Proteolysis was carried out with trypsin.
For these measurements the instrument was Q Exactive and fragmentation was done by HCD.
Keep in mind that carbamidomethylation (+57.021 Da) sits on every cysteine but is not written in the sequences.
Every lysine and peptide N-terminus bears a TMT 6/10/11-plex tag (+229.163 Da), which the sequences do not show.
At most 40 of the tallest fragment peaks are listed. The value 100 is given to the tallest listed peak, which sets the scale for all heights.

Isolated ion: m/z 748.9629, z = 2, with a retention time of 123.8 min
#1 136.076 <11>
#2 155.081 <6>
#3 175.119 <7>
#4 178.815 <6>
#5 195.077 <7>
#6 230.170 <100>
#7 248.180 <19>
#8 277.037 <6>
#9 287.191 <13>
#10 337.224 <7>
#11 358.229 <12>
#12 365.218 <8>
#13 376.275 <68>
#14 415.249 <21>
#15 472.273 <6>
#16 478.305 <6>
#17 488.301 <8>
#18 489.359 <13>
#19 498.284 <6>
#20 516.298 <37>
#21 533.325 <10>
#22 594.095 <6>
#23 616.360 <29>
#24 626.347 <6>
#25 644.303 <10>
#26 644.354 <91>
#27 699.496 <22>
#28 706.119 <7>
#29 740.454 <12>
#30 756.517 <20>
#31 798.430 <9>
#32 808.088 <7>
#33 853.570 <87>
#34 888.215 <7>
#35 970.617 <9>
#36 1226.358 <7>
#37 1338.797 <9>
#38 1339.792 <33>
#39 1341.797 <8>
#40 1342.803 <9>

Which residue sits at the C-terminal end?
It is lysine (K).

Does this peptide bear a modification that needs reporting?
No, nothing to report.

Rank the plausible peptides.
GAGTQPGPLLK (prob. 99%)

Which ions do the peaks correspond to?
376.28,y1
489.36,y2
699.50,y4
756.52,y5
853.57,y6
287.19,b1
358.23,b2
415.25,b3
516.30,b4
644.35,b5
798.43,b7
533.33,y8-NH3^2
498.28,b4-H2O
626.35,b5-H2O
488.30,a4
616.36,a5
740.45,prec-NH3^2
155.08,internal-PG
365.22,internal-PGPL
478.31,internal-PGPLL
230.17,intact tag

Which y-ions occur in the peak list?
y1, y2, y4, y5 and y6.

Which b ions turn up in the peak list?
b1, b2, b3, b4, b5 and b7.

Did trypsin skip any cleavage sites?
No, none.

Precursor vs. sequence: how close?
Calculation gives m/z 748.9637, hence an error of -1.0 ppm.